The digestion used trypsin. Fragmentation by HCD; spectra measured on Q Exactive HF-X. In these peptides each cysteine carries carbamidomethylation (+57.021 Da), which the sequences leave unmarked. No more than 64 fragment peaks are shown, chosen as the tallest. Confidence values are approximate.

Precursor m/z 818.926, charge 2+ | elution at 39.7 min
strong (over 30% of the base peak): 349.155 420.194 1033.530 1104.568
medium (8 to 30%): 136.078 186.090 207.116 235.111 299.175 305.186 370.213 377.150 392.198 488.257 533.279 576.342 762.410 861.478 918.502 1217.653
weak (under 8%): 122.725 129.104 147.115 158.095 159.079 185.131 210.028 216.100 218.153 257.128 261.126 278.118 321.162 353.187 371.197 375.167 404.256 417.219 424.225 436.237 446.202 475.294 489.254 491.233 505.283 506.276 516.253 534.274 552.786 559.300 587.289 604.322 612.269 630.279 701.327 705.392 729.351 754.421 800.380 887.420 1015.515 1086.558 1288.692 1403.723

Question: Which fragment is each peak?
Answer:
y12: 1104.57
b4: 420.19
y11: 1033.53
b3: 349.16
y13: 1217.65
y10: 918.50
y8: 762.41
y3: 305.19
a2: 207.12
b2: 235.11
int(NAI): 299.18
int(NA): 186.09
a4: 392.20
int(NAIA): 370.21
b5: 533.28
Imm-Y: 136.08
y6: 576.34
y9: 861.48
a5: 505.28
y12-H2O: 1086.56
y4: 404.26
b5-NH3: 516.25
y14: 1288.69
y5: 475.29
int(YN): 278.12
int(NA-CO): 158.10
int(SA): 159.08
int(AIAN(deam)): 371.20
y1: 147.12
int(AI): 185.13
y2: 218.15
a3: 321.16
y11-H2O: 1015.52
b6-NH3: 587.29
b6: 604.32
y12 2+: 552.79
y1-H2O: 129.10
y7: 705.39

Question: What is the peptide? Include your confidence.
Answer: {"AYNAIAN(deam)GVGETAVSAK": 0.99}

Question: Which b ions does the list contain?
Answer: b2, b3, b4, b5 and b6.